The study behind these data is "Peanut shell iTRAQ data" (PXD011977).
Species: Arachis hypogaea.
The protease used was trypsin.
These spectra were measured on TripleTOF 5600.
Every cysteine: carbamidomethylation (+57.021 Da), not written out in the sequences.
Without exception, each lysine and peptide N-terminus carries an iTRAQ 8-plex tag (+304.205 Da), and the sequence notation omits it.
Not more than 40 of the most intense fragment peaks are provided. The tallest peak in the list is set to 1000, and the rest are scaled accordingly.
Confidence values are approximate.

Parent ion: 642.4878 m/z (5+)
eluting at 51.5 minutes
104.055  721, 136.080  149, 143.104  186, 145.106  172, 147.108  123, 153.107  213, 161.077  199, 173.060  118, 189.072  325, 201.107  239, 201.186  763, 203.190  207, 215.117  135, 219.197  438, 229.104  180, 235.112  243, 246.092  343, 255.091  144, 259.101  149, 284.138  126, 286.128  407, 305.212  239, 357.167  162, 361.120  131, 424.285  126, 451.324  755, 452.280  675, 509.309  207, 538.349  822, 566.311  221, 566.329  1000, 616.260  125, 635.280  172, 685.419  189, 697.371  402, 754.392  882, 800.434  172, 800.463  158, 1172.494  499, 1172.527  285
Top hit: FGGMGMGDDPMGAMGAMGGMGGMDFSK, 90%
Chemical formula: C119[13C]14H210N34[15N]2O41S7; Precursor mass error: +3.6 ppm; Explained intensity: 60%; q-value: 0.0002; Neutral mass: 3207.403 Da
Peak labels:
104.06  imm(M)
161.08  GM-CO internal
189.07  GM internal
246.09  GGM internal
305.21  tag ion
361.12  GMGD internal
424.29  a1
451.32  y1
452.28  b1
509.31  b2
538.35  y2
566.33  b3
685.42  y3
697.37  b4
754.39  b5
800.43  y4
1172.49  b9